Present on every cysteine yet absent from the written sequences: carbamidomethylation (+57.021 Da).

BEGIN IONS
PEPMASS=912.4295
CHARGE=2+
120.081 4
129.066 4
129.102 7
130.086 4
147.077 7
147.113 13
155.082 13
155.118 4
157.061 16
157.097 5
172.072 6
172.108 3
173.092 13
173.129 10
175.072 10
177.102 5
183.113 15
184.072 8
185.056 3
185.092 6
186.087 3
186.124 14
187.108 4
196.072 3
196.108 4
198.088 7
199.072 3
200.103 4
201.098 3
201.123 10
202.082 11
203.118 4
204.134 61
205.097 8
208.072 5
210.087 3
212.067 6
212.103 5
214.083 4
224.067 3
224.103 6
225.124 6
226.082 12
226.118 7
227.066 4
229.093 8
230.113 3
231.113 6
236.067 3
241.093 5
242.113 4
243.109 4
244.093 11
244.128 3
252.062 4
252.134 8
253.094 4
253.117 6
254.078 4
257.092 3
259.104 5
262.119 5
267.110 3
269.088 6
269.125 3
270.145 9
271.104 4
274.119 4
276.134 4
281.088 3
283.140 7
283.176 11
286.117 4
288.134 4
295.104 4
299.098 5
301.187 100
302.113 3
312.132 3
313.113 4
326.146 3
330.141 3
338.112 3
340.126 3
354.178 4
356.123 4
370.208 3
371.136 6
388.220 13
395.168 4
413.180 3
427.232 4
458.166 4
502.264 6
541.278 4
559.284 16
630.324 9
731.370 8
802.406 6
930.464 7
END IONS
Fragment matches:
m/z 120.081: immonium F
m/z 129.066: int GA
m/z 129.102: y1-18
m/z 130.086: y1-17
m/z 147.077: int SS-28
m/z 147.113: y1
m/z 155.082: int PG
m/z 157.061: int SS-18
m/z 157.097: int SP-28
m/z 172.072: int NG
m/z 173.092: int AT
m/z 173.129: a2
m/z 175.072: int SS
m/z 177.102: int GF-28
m/z 183.113: b2-18
m/z 184.072: int SN-18
m/z 185.092: int SP
m/z 186.087: int AGG
m/z 186.124: y2-18
m/z 187.108: y2-17
m/z 200.103: int GAA
m/z 201.098: int NN-28
m/z 201.123: b2
m/z 202.082: int SN
m/z 204.134: y2
m/z 205.097: int GF
m/z 212.103: int TAG-18
m/z 224.103: int GSP-18
m/z 226.118: int AAT-18
m/z 229.093: int NN
m/z 230.113: int TAG
m/z 242.113: int GSP
m/z 243.109: int AGGG
m/z 244.128: int AAT
m/z 259.104: int GGGS
m/z 262.119: int GFG
m/z 270.145: b3-18
m/z 276.134: int FGA
m/z 283.176: y3-18
m/z 286.117: int NNG
m/z 301.187: y3
m/z 370.208: y4-18
m/z 388.220: y4
m/z 427.232: y5-18
m/z 502.264: y6
m/z 541.278: y7-18
m/z 559.284: y7
m/z 630.324: y8
m/z 731.370: y9
m/z 802.406: y10
m/z 930.464: y12
Peptide: LSSSSNNGFGAATAGGGSPGK (confidence 99%)
Mods: none
Elemental formula: C74H118N24O30
Calculated mass: 1822.8446 Da
Intensity explained: 71%
Observed mass: 1822.844 Da
Order not fixed by the main ion series: L1-S2, S3-F9, G10-A11

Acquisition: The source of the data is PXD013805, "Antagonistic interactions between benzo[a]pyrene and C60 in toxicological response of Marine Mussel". The sample was obtained from Mytilus galloprovincialis. Marine mussels were exposed for 3 days to benzo[a]pyrene, fullerene (nC60) or mixtures of benzo[a]pyrene with 1 mg/L nC60, against a DMSO vehicle control, to study the interaction of the two contaminants. Label-free shotgun proteomics of digestive gland tissue (3 pooled mussels per replicate) was used alongside DNA damage biomarkers and chemical uptake measurements. Digestive gland homogenised in RIPA buffer; 100 µg protein digested by FASP with trypsin, STAGE-tip cleanup; nano RSLC separation, positive ESI on Orbitrap Velos Pro, data-dependent top-10 CID, label-free. Recorded for this sample: material: digestive gland. Protein digestion was performed with trypsin. Note that the instrument was LTQ Orbitrap Velos.